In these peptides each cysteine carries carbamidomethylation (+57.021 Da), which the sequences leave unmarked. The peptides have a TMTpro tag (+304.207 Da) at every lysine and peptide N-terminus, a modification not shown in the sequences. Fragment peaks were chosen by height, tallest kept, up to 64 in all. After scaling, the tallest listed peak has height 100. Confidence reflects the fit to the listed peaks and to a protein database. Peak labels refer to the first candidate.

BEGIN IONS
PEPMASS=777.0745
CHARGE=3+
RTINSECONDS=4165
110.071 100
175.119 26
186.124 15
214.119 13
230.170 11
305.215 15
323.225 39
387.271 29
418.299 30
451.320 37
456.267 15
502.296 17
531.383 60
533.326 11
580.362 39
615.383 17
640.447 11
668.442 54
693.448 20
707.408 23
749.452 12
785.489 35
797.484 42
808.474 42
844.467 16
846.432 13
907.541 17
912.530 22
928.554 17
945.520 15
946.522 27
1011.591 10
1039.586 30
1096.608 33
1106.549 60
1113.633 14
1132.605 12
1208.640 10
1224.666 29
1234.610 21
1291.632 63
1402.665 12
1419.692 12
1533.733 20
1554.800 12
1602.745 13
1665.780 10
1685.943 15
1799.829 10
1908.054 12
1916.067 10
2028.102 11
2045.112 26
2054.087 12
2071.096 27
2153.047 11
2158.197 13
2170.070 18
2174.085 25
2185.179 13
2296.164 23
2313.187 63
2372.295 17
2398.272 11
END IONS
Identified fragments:
175.119 y1 +R
387.271 y3 +LV
502.296 y4 +D
615.383 y5 +I
785.489 y7 +GL
945.520 y8 +C
418.299 b1 +L
531.383 b2 +I
668.442 b3 +H
797.484 b4 +E
456.267 b5 2+ +N
1039.586 b6 +Q
1096.608 b7 +G
1224.666 b8 +Q
640.447 a3
1011.591 a6
110.071 Imm-H
305.215 tag ion
Suggested sequence: LIHENQGQCCGLIDLVR
How sure: 99%
Modifications: only the fixed ones | Elemental formula: C92[13C]7H166N28[15N]2O30S2 | Monoisotopic mass: 2328.2003 Da | Precursor mass error: +0.6 ppm | Matched intensity: 37% | Protein match: Spectrin repeat containing nuclear envelope protein 1 (Syne1, A0ABK0LEP2) | Residues: 2061-2077

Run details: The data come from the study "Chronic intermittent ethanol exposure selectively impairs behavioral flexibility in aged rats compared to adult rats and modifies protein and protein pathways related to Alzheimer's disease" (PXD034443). Sample origin: Rattus norvegicus. Sample conditions: material: hippocampus; time: aged (70 weeks old at start); tmt mix: ethanol gavage and water gavage rats; fraction: 4. Protease: trypsin. The mass spectrometer was Q Exactive HF.